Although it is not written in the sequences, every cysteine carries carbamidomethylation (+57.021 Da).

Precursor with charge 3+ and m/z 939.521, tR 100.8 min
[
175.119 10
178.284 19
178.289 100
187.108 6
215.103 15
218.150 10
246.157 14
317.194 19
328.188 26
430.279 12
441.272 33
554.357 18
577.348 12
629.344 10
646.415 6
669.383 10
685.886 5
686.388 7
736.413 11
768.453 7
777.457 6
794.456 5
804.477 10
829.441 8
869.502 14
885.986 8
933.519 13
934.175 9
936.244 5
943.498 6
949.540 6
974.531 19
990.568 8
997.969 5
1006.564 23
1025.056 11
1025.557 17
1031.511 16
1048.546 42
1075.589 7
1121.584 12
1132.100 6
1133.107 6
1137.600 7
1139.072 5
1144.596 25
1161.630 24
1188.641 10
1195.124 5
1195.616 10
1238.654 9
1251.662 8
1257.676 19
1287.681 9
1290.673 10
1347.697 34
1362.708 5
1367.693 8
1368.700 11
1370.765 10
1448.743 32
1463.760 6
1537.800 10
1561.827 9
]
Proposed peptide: DVLLLDVTPLSLGIETMGGVM[Oxidation]TTLIAK
How sure: 75%
Runners-up: DVLLLDVTPLSLGIETM[Oxidation]GGVMTTLIAK, probability 25%
From protein: Chaperone protein DnaK (dnaK, P0A6Z0)
Location: 388-414
Organism: Escherichia coli
Fragment annotation, taking the likeliest candidate:
[
175.119 10 "?"
178.284 19 "?"
178.289 100 "?"
187.108 6 "a2"
215.103 15 "b2"
218.150 10 "y2"
246.157 14 "?"
317.194 19 "?"
328.188 26 "b3"
430.279 12 "?"
441.272 33 "b4"
554.357 18 "b5"
577.348 12 "?"
629.344 10 "?"
646.415 6 "y6"
669.383 10 "b6"
685.886 5 "?"
686.388 7 "?"
736.413 11 "?"
768.453 7 "b7"
777.457 6 "?"
794.456 5 "?"
804.477 10 "?"
829.441 8 "?"
869.502 14 "b8"
885.986 8 "?"
933.519 13 "prec-H2O+++"
934.175 9 "?"
936.244 5 "?"
943.498 6 "?"
949.540 6 "y9"
974.531 19 "y19++"
990.568 8 "?"
997.969 5 "?"
1006.564 23 "y10"
1025.056 11 "y20++"
1025.557 17 "y20++ isotope"
1031.511 16 "?"
1048.546 42 "?"
1075.589 7 "?"
1121.584 12 "?"
1132.100 6 "y22++"
1133.107 6 "?"
1137.600 7 "y11"
1139.072 5 "?"
1144.596 25 "?"
1161.630 24 "?"
1188.641 10 "y23++"
1195.124 5 "?"
1195.616 10 "?"
1238.654 9 "y12"
1251.662 8 "?"
1257.676 19 "?"
1287.681 9 "?"
1290.673 10 "?"
1347.697 34 "?"
1362.708 5 "?"
1367.693 8 "y13"
1368.700 11 "y13 isotope"
1370.765 10 "?"
1448.743 32 "?"
1463.760 6 "y14-NH3"
1537.800 10 "y15"
1561.827 9 "?"
]

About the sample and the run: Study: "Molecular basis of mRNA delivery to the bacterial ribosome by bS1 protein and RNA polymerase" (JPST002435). The sample under study is from Escherichia coli. enzyme=trypsin. Precursors were fragmented using HCD; instrument: Orbitrap Fusion Lumos.